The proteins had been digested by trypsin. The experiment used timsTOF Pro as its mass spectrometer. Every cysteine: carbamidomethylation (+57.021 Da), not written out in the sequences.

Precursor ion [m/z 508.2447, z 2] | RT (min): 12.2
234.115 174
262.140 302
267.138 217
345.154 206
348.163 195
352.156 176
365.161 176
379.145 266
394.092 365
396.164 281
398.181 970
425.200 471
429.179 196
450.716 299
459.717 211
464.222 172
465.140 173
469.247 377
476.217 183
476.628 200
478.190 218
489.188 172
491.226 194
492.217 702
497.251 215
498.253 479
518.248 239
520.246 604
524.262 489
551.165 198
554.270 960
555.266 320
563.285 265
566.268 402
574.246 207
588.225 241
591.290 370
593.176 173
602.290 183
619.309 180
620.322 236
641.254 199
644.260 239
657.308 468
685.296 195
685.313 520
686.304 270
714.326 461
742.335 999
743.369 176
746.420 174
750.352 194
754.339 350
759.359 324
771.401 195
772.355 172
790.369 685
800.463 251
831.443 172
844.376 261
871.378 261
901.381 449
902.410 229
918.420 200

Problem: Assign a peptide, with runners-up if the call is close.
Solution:
1. PQEHVYDK | 95%

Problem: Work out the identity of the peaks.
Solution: 262.140 is y2+, 425.200 is y3+, 450.716 is y7-H2O++, 459.717 is y7++, 464.222 is a4+, 492.217 is b4+, 524.262 is y4+, 591.290 is b5+, 754.339 is b6+, 772.355 is y6-H2O+, 790.369 is y6+, 901.381 is y7-NH3+, 918.420 is y7+

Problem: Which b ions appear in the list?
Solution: b4, b5 and b6.

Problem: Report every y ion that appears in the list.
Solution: y2, y3, y4, y6 and y7.